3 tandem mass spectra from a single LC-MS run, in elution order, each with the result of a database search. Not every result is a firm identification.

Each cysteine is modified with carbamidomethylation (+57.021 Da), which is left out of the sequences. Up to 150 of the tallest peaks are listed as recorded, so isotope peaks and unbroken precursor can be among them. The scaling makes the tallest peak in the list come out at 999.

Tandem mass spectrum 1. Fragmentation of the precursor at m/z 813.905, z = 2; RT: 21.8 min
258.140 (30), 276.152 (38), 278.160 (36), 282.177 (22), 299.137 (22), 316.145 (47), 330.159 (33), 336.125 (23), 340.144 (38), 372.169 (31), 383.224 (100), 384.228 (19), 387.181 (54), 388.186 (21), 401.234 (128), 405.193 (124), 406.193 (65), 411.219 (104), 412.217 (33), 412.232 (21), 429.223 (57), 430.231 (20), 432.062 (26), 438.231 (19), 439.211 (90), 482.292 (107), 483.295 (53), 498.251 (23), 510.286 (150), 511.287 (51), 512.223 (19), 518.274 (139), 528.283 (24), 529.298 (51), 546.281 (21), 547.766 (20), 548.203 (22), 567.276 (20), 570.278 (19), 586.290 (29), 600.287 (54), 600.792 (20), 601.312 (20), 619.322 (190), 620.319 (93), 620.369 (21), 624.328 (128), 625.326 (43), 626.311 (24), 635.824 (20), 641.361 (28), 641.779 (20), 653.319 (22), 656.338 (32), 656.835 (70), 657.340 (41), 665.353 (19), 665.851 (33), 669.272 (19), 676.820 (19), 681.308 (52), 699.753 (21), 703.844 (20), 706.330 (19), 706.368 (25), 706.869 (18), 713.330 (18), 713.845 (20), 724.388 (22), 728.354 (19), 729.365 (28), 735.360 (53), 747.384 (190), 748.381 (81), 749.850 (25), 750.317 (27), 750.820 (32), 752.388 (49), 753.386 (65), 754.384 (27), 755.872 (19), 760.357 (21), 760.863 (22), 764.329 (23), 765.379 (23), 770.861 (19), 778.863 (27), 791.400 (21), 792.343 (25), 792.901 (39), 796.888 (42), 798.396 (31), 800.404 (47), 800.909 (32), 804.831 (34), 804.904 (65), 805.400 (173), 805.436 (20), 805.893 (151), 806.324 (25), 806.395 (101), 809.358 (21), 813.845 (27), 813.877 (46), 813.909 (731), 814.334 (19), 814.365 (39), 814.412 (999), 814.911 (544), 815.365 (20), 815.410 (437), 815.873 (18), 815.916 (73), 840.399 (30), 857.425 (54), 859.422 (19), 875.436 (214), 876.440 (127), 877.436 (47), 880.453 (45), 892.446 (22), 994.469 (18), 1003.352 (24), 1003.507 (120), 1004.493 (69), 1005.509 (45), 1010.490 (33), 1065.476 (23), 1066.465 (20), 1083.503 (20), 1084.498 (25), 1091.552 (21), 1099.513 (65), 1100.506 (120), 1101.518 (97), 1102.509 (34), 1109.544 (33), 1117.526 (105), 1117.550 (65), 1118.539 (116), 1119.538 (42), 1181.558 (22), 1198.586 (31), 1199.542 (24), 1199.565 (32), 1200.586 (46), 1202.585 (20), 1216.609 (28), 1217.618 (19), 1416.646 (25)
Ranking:
1. VT[Dehydrated]DLVNQQQTLEEK (0.35)
2. VTD[Dehydrated]LVNQQQTLEEK (0.35)
Same sequence; the site is what is uncertain.
Matched peaks (first sequence): 276.152 -> y2; 405.193 -> y3; 518.274 -> y4; 619.322 -> y5; 747.384 -> y6; 875.436 -> y7; 1117.526 -> y9; 1216.609 -> y10; 411.219 -> b4; 510.286 -> b5; 624.328 -> b6; 752.388 -> b7; 1109.544 -> b10; 258.140 -> y2-H2O; 387.181 -> y3-H2O; 601.312 -> y5-H2O; 729.365 -> y6-H2O; 857.425 -> y7-H2O; 1100.506 -> y9-NH3; 1198.586 -> y10-H2O; 1199.565 -> y10-NH3; 600.287 -> y10-NH3++; 656.338 -> y11-H2O++; 656.835 -> y11-NH3++; 735.360 -> b7-NH3; 383.224 -> a4; 482.292 -> a5; 724.388 -> a7; 804.904 -> precursor-H2O++; 805.400 -> precursor-NH3++; 813.909 -> precursor++; 384.228 -> a4 isotope; 388.186 -> y3-H2O isotope; 406.193 -> y3 isotope; 483.295 -> a5 isotope; 511.287 -> b5 isotope; 600.792 -> y10-NH3++ isotope; 620.319 -> y5 isotope; 625.326 -> b6 isotope; 657.340 -> y11-NH3++ isotope; 748.381 -> y6 isotope; 814.412 -> precursor++ isotope; 814.911 -> precursor++ 2nd isotope; 815.410 -> precursor++ 3rd isotope; 876.440 -> y7 isotope; 877.436 -> y7 2nd isotope; 1101.518 -> y9-NH3 isotope; 1118.539 -> y9 isotope; 1119.538 -> y9 2nd isotope; 1217.618 -> y10 isotope

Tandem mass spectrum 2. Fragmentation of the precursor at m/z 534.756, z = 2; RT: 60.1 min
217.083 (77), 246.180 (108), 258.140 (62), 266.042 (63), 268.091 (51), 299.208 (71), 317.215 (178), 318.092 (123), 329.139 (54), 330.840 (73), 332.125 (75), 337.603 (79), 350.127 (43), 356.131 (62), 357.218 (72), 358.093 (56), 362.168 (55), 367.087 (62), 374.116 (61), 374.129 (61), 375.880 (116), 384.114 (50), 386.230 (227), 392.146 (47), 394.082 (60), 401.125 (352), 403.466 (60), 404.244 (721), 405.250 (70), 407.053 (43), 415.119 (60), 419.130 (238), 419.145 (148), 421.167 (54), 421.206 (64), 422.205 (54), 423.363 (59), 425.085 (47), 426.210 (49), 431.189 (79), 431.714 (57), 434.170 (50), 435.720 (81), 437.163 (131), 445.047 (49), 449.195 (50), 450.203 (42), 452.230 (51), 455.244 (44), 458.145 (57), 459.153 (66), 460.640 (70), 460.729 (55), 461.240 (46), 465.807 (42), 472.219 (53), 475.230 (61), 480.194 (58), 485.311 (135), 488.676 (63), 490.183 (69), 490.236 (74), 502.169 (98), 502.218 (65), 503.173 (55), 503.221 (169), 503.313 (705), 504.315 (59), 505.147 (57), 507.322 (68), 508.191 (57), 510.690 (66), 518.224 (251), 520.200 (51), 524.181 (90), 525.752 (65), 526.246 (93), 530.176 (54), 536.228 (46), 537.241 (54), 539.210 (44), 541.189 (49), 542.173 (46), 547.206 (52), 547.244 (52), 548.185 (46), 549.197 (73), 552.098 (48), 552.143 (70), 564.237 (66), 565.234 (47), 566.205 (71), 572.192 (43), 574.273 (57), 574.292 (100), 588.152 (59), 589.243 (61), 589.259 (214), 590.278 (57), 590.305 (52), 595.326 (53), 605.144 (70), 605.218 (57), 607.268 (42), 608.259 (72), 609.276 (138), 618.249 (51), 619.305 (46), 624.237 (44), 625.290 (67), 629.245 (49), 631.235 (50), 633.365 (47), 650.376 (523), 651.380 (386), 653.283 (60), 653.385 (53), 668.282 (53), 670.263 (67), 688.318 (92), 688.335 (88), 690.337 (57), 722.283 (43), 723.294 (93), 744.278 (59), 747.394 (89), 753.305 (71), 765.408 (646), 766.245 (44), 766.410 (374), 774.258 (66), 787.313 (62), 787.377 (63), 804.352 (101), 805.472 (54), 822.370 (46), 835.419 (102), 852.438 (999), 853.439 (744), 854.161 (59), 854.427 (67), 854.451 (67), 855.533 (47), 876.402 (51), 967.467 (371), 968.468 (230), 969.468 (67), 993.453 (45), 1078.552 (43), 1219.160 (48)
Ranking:
1. TDSDFVSAVK (0.99)
Matched peaks: 246.180 -> y2; 317.215 -> y3; 404.244 -> y4; 503.313 -> y5; 650.376 -> y6; 765.408 -> y7; 852.438 -> y8; 967.467 -> y9; 217.083 -> b2; 566.205 -> b5; 747.394 -> y7-H2O; 835.419 -> y8-NH3; 475.230 -> y9-H2O++; 401.125 -> b4-H2O; 525.752 -> precursor-H2O++; 526.246 -> precursor-NH3++; 318.092 -> DSD internal; 362.168 -> DFV internal; 405.250 -> y4 isotope; 504.315 -> y5 isotope; 651.380 -> y6 isotope; 766.410 -> y7 isotope; 853.439 -> y8 isotope; 968.468 -> y9 isotope; 969.468 -> y9 2nd isotope

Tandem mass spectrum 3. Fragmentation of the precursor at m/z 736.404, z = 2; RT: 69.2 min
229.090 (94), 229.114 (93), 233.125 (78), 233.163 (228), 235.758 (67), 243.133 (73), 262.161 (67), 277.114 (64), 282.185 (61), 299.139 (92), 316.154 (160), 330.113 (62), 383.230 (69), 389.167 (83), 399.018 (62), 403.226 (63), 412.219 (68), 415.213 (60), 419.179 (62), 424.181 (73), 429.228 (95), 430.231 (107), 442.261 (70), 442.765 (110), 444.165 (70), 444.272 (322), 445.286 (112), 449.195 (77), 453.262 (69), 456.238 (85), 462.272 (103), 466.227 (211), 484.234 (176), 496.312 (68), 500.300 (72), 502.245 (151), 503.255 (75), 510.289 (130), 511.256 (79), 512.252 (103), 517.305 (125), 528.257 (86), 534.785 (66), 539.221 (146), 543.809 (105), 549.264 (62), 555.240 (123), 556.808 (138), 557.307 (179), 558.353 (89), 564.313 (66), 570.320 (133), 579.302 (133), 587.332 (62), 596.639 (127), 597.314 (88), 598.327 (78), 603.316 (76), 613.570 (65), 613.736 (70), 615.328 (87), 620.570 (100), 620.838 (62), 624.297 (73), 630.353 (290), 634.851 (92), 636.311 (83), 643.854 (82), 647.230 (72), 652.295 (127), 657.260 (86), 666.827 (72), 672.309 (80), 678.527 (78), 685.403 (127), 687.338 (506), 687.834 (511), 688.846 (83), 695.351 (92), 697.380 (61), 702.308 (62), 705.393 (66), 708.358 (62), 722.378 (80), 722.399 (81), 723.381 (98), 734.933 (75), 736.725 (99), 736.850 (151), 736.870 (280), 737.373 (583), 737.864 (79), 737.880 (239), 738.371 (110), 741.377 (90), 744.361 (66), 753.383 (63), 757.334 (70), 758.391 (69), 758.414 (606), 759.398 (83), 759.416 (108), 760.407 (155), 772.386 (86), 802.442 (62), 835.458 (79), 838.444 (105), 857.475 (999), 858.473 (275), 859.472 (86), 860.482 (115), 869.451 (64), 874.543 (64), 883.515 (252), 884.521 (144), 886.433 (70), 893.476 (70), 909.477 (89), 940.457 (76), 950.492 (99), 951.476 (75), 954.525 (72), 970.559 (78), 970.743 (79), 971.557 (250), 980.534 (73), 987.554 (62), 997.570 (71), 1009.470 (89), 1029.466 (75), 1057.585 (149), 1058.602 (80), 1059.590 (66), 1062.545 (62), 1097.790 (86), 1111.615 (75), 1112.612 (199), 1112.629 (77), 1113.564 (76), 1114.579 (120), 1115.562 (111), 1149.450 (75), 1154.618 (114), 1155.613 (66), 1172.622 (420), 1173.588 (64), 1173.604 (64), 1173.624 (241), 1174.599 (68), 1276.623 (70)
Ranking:
1. SVIDSIVQNIDLR (0.99)
Matched peaks: 403.226 -> y3; 630.353 -> y5; 758.414 -> y6; 857.475 -> y7; 970.559 -> y8; 1057.585 -> y9; 1172.622 -> y10; 415.213 -> b4; 502.245 -> b5; 615.328 -> b6; 741.377 -> y6-NH3; 1154.618 -> y10-H2O; 484.234 -> b5-H2O; 597.314 -> b6-H2O; 587.332 -> a6; 429.228 -> IDSI internal; 456.238 -> NIDL internal; 759.416 -> y6 isotope; 858.473 -> y7 isotope; 859.472 -> y7 2nd isotope; 1155.613 -> y10-H2O isotope; 1173.624 -> y10 isotope

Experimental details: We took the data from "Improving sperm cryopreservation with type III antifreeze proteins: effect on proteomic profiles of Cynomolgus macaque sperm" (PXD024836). Conditions of this sample: organism: Macaca fascicularis; material: sperm. The peptides result from digestion with trypsin. Instrument for these spectra: timsTOF Pro.